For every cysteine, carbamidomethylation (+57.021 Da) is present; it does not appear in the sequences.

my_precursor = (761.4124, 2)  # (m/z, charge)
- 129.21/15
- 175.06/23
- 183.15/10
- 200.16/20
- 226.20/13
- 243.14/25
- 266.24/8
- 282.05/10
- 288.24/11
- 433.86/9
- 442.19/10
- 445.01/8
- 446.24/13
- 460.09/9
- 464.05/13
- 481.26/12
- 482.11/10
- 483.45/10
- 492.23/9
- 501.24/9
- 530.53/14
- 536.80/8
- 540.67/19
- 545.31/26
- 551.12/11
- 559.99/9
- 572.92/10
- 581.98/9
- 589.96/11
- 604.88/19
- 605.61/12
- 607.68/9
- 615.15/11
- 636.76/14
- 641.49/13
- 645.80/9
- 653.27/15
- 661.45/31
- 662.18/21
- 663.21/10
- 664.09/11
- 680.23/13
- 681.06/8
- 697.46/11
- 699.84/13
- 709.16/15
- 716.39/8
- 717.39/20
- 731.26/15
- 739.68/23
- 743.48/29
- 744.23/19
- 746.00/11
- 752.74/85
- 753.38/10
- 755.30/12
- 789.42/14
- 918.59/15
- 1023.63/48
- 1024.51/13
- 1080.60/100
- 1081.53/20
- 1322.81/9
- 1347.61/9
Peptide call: AQNKGPHKCGGVLR, very high, 99%
Chemical formula: C63H108N24O18S; Precursor mass error: +7.1 ppm; Bond coverage: 10 of 13; Observed mass: 1520.810 Da; Stretches of unproven order: A1-Q2, G10-V12
Labelled peaks:
m/z 175.06: y1
m/z 183.15: b2-17
m/z 200.16: b2
m/z 288.24: y2
m/z 442.19: b4
m/z 464.05: y8^2
m/z 481.26: b5-18
m/z 501.24: y5
m/z 604.88: y11^2
m/z 661.45: y6
m/z 662.18: y12^2
m/z 716.39: b7-17
m/z 752.74: precursor-18^2
m/z 789.42: y7
m/z 1023.63: y9
m/z 1024.51: y9+i
m/z 1080.60: y10
m/z 1081.53: y10+i
m/z 1322.81: y12
m/z 1347.61: b13

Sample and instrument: Sample origin: Sus scrofa domesticus. Experimental condition: strain: Duroc; material: seminal plasma extracellular vesicles; method: nano-LC C18, Orbitrap Fusion Lumos, positive mode, data-dependent acquisition. Proteins were cut into peptides with trypsin. How were the ions fragmented? By HCD. Expect fragment mass errors of up to 0.5 m/z.